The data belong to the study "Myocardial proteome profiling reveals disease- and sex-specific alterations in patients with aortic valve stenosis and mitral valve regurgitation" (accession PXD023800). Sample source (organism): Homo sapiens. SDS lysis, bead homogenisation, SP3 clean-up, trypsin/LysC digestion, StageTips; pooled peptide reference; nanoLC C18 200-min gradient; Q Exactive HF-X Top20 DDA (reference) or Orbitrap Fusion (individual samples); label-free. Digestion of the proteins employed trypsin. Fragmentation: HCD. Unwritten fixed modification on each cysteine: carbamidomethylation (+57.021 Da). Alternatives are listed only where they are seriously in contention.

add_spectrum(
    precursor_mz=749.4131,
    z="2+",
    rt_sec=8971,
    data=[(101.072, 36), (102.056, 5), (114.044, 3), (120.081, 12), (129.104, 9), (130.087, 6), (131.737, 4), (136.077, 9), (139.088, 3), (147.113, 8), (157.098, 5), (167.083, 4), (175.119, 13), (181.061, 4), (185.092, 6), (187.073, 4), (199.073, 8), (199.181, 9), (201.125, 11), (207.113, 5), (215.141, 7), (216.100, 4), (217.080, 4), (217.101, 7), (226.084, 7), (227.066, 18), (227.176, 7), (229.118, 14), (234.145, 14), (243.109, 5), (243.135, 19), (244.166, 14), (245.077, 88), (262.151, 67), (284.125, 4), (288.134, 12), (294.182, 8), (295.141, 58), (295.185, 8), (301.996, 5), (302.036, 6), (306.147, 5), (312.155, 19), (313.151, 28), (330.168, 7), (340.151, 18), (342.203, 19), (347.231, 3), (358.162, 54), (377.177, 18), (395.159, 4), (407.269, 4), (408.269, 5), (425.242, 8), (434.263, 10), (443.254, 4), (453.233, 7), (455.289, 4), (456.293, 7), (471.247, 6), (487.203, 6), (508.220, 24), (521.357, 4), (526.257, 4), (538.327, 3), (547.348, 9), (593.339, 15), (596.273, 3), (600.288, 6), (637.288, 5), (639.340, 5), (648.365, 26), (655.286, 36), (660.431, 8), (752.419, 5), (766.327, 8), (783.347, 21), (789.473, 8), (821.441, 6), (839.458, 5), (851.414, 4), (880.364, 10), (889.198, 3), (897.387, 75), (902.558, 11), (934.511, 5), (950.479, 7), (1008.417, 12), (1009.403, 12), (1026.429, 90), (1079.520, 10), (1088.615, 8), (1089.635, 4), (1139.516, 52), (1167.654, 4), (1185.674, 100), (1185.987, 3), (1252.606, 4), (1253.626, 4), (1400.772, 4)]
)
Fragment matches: y1 +K at 147.113, y2 +S at 234.145, y3 +I at 347.231, y4 +S at 434.263, y5 +L at 547.348, y6 +I at 660.431, y7 +E at 789.473, y8 +L at 902.558, y10 +GE at 1088.615, y11 +P at 1185.674, y11(2+) at 593.339, y13 +SQ at 1400.772, b2 +PS at 185.092, b3 +Q at 313.151, b6 +PGE at 596.273, y1-H2O at 129.104, y1-NH3 at 130.087, y11-H2O at 1167.654, y12-H2O(2+) at 648.365, b2-H2O at 167.083, b3-H2O at 295.141, a2 at 157.098, int(PGE) at 284.125, int(EILS) at 443.254, int(PGELEI) at 639.340, Imm-Q at 101.072, Imm-E at 102.056
Top candidate: PSQPGELEILSISK
Certainty: secure
Precursor error: +2.0 ppm
Bonds covered: 12 of 13
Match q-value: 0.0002
From protein: Titin (TTN, Q8WZ42)
Location: 31358-31371
Measured neutral mass: 1496.812 Da
Residues the ladder does not order: G5-E6